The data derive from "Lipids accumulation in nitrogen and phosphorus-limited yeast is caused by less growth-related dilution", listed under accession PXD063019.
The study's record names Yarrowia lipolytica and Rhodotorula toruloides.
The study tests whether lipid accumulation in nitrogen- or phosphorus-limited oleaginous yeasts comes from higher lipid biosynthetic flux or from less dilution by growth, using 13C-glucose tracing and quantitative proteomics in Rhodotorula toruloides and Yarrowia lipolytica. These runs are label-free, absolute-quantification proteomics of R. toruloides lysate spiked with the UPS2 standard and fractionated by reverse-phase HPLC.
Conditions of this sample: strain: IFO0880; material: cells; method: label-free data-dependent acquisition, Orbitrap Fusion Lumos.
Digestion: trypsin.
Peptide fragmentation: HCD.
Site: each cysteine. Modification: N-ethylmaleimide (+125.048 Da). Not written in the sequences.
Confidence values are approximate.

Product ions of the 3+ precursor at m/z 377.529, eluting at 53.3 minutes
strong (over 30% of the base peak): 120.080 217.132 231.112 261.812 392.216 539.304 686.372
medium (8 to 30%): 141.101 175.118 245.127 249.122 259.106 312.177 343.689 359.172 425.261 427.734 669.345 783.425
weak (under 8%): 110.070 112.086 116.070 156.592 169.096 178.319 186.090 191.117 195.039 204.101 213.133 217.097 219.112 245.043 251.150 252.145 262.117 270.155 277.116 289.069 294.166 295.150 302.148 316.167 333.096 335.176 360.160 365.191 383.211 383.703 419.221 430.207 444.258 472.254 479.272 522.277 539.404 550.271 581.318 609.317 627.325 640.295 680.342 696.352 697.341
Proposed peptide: EFAPFNLHR
Reliability: 99%
Mods: none | Chemical formula: C53H75N15O13 | Backbone bonds with an ion: 7 of 8 | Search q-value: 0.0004 | Measured neutral mass: 1129.565 Da
Annotated peaks: y1 175.118, y2 312.177, y2++ 156.592, y3 425.261, y3++ 213.133, y4 539.304, y4++ 270.155, y5 686.372, y5++ 343.689, y6 783.425, y6++ 392.216, y6+++ 261.812, y7++ 427.734, b2 277.116, y2-H2O 294.166, y2-NH3 295.150, y4-NH3 522.277, y5-NH3 669.345, y5-NH3++ 335.176, y6-NH3++ 383.703, y7-NH3++ 419.221, b2-H2O 259.106, a2 249.122, int AP-CO 141.101, int AP 169.096, int FA-CO 191.117, int PF-CO 217.132, int FA 219.112, int PF 245.127, int LH 251.150, int FN 262.117, int FAP 316.167, int PFN 359.172, int NLH 365.191, int APFN 430.207, int PFNL 472.254, int PFNLH 609.317, imm(H) 110.070, imm(R-NH3) 112.086, imm(F) 120.080